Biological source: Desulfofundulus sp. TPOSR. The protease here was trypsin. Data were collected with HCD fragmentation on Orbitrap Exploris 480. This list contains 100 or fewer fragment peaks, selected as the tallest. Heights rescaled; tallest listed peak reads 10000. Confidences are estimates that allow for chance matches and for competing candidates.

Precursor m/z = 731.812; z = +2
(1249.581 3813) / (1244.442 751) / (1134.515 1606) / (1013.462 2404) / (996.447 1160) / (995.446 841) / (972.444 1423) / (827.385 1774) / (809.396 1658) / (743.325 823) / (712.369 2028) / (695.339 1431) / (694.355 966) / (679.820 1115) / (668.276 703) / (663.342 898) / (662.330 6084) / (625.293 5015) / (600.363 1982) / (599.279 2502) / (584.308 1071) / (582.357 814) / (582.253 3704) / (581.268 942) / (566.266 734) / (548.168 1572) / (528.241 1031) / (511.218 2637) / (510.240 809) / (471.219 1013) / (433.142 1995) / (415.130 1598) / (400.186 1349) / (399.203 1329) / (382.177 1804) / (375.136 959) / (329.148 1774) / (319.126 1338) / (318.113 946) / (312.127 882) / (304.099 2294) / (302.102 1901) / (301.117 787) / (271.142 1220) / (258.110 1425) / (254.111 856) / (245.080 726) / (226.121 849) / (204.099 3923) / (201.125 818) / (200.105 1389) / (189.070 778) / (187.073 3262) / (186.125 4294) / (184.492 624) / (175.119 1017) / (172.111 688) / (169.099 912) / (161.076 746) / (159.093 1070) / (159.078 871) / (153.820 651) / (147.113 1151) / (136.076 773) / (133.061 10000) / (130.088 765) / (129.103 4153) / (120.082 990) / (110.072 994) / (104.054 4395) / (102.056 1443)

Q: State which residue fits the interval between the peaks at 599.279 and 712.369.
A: Observed 113.090, residue mass 113.084, matched to leucine or isoleucine (L/I).

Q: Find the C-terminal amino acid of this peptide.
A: Residue: asparagine (N).

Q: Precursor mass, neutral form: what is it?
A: 1461.609 Da, which is the difference m/z − 1.00728 multiplied by 2.

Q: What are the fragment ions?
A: y(1) 133.061; y(2) 204.099; y(3) 319.126; b(2) 200.105; b(3) 271.142; b(4) 399.203; b(5) 528.241; b(6) 599.279; b(7) 712.369; b(8) 827.385; b(10) 1013.462; y(2)-NH3 187.073; y(3)-H2O 301.117; y(3)-NH3 302.102; y(4)-NH3 433.142; b(3)-NH3 254.111; b(4)-NH3 382.177; b(5)-H2O 510.240; b(5)-NH3 511.218; b(6)-H2O 581.268; b(6)-NH3 582.253; b(7)-H2O 694.355; b(7)-NH3 695.339; b(8)-H2O 809.396; b(10)-H2O 995.446; b(10)-NH3 996.447; a(2) 172.111; internal GM-CO 161.076; internal GM 189.070; internal DE 245.080; internal QE 258.110; internal GMD 304.099; internal EGM 318.113; internal AQE 329.148; internal GMDA 375.136; internal AAQE 400.186; immonium E 102.056; immonium M 104.054

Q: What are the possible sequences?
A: QAAQEALDEGMDAN (confident)

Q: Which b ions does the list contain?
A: b2, b3, b4, b5, b6, b7, b8 and b10.

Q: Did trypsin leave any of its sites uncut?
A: The peptide contains none.